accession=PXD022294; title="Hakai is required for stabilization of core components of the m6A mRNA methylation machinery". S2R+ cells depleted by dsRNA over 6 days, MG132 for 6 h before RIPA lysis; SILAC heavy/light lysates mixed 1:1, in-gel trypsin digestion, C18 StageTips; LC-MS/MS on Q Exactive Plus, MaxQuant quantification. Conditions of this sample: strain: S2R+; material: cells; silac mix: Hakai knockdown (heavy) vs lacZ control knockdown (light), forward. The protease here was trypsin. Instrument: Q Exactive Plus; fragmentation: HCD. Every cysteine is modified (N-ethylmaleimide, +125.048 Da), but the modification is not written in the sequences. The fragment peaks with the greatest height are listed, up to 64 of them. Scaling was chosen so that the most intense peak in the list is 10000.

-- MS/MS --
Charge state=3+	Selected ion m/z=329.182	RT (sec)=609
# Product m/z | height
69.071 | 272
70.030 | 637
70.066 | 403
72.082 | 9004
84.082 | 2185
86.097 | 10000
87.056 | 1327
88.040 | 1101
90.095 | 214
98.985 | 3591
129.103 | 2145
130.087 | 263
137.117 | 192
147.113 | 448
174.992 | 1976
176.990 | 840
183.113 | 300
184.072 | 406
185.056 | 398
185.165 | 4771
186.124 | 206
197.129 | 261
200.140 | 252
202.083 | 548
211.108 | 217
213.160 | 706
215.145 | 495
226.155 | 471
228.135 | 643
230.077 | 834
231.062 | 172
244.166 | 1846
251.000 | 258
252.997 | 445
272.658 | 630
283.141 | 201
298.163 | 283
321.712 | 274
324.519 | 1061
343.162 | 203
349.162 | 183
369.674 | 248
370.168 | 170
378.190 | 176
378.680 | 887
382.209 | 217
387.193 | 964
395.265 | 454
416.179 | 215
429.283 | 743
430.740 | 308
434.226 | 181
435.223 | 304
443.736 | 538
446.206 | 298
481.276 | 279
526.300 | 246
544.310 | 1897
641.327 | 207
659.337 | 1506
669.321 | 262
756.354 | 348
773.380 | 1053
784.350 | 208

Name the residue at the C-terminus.
Lysine, symbol K.

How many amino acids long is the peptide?
9 residues in total.

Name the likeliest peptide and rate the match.
* VINDN(deam)GKPK, probability 99%

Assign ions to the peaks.
70.07 P immonium
72.08 V immonium
84.08 K-NH3 immonium
86.10 L/I immonium
87.06 N immonium
88.04 D immonium
129.10 y1-H2O
130.09 y1-NH3
147.11 y1
185.17 a2
186.12 internal GK
200.14 internal IN-CO
202.08 internal ND-CO
213.16 b2
215.15 y4²⁺
226.16 y2-H2O
228.14 internal IN
230.08 internal ND
231.06 internal DN(deam)
244.17 y2
272.66 y5²⁺
343.16 internal IND
378.19 y7-H2O²⁺
378.68 y7-NH3²⁺
387.19 y7²⁺
416.18 internal DN(deam)GK
429.28 y4
435.22 y8-NH3²⁺
443.74 y8²⁺
544.31 y5
641.33 y6-H2O
659.34 y6
756.35 y7-NH3
773.38 y7

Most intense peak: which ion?
m/z 86.097 = L/I immonium; the immonium ion of leucine or isoleucine.

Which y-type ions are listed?
y1, y2, y4, y5, y6, y7 and y8.